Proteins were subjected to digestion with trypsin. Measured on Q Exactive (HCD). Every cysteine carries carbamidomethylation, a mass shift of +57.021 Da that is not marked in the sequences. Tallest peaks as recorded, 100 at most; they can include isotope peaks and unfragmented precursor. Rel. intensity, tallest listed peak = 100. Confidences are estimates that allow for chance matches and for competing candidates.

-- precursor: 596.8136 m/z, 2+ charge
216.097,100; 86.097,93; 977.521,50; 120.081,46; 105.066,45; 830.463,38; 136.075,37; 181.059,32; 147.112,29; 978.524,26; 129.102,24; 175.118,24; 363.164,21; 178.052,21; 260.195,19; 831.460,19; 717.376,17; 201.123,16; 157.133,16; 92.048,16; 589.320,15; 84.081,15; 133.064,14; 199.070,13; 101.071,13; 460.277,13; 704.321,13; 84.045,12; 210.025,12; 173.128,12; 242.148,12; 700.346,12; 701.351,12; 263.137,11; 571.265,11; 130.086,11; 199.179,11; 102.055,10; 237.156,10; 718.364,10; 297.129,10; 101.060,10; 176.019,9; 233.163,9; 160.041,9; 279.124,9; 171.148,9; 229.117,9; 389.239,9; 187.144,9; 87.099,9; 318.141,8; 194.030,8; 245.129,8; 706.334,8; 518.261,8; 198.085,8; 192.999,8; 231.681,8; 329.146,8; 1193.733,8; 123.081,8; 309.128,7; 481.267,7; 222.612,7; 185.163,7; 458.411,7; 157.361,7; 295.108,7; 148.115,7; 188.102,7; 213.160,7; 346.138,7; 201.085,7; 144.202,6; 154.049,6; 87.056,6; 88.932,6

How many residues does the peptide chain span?
10 residues long.

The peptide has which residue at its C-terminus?
K, lysine.

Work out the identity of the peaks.
imm. E-H2O at 84.045; imm. K-NH3 at 84.081; imm. L/I at 86.097; imm. L/I 13C at 87.099; imm. Q at 101.071; imm. E at 102.055; imm. F at 120.081; y1-H2O at 129.102; y1-NH3 at 130.086; y1 at 147.112; y1 13C at 148.115; a2 at 188.102; b2-H2O at 198.085; b2-NH3 at 199.070; internal-EA at 201.085; b2 at 216.097; internal-LQ at 242.148; y2 at 260.195; internal-QEA at 329.146; b3-NH3 at 346.138; b3 at 363.164; y3 at 389.239; y4 at 460.277; internal-FLQE at 518.261; y5 at 589.320; y6-NH3 at 700.346; y6 at 717.376; y7 at 830.463; y7 13C at 831.460; y8 at 977.521; y8 13C at 978.524

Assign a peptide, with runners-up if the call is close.
* SQFLQEAEIK	very strong, 99%

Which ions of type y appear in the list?
y1, y2, y3, y4, y5, y6, y7 and y8.

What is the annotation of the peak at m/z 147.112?
m/z 147.112 is y1: the last residue (K), charge 1+.

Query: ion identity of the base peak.
m/z 216.097 is b2: the first 2 residues (SQ), charge 1+.

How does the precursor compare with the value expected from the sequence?
The mass error is -0.8 ppm, as the calculated m/z is 596.8141.